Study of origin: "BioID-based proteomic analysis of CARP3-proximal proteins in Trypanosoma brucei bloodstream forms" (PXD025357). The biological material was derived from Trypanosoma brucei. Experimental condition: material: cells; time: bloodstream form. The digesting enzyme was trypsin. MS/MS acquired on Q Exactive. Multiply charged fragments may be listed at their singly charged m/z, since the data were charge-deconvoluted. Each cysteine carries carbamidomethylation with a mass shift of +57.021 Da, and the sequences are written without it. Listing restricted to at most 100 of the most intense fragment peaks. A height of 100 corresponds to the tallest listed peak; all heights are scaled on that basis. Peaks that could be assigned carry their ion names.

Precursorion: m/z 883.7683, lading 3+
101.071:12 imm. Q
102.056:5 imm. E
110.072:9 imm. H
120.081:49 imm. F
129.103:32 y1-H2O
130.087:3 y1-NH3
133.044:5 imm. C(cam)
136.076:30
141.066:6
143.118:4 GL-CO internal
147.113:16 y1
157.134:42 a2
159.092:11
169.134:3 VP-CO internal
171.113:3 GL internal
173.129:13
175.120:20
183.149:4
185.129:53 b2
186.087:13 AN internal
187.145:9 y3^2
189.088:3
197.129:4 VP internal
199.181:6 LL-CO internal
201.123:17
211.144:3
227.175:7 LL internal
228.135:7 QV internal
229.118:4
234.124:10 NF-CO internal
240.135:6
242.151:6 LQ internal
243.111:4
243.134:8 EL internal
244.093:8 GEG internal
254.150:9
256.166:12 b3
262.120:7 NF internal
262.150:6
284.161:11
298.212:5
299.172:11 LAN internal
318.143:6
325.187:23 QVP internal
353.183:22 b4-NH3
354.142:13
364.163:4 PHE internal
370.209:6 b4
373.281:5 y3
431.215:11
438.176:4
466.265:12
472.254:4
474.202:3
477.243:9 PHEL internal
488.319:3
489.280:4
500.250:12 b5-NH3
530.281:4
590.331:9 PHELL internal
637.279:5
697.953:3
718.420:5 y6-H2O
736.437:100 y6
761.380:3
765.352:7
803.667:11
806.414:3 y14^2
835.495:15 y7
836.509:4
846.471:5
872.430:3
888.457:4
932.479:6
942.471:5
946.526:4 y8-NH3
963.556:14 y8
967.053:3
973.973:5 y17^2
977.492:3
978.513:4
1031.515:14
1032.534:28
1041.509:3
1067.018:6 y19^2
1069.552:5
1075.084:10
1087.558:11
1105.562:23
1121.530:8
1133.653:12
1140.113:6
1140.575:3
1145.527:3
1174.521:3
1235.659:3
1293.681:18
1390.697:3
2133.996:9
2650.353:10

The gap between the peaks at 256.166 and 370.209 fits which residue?
The interval measures 114.043 and matches asparagine (N), residue mass 114.043.

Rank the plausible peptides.
ALANFGEGFMGNFCGLQVPHELLK
How sure: 99%

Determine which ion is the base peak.
Identity of m/z 736.437: y6 - the last 6 residues (PHELLK), charge 1+.

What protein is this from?
Sarcalumenin (Tb10.61.1710, Q388B5), residues 126 to 149.

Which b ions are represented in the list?
b2, b3 and b4.